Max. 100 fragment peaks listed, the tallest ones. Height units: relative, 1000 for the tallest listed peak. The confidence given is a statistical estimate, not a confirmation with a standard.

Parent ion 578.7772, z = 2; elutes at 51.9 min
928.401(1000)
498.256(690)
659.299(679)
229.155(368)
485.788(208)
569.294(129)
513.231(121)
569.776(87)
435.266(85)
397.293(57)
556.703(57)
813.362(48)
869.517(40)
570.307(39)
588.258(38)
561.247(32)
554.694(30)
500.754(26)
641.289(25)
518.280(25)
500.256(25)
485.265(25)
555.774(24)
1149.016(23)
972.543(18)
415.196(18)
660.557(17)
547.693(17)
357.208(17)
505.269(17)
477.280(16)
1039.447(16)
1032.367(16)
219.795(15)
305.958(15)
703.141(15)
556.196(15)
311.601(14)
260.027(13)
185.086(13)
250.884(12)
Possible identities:
#1 KSQDEAPGDPI [0.99]
Molecular formula: C48H77N13O20 | Cleavages seen: 4 of 10 | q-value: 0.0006 | Taxon: Homo sapiens
Peak annotations:
| m/z | ion |
|---|---|
| 928.401 | b9 |
| 498.256 | y5 |
| 659.299 | b6 |
| 229.155 | y2 |
| 569.294 | y6 |
| 513.231 | b10++ |
| 569.776 | prec-H2O++ |
| 588.258 | b5 |
| 641.289 | b6-H2O |

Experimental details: Source organism: Homo sapiens. The sample: material: peripheral blood mononuclear cells; clinical group: acute myeloid leukemia; extract: HLA-bound peptides (immunoprecipitation). Measurement was carried out with no protease digestion. Fragmentation method: CID.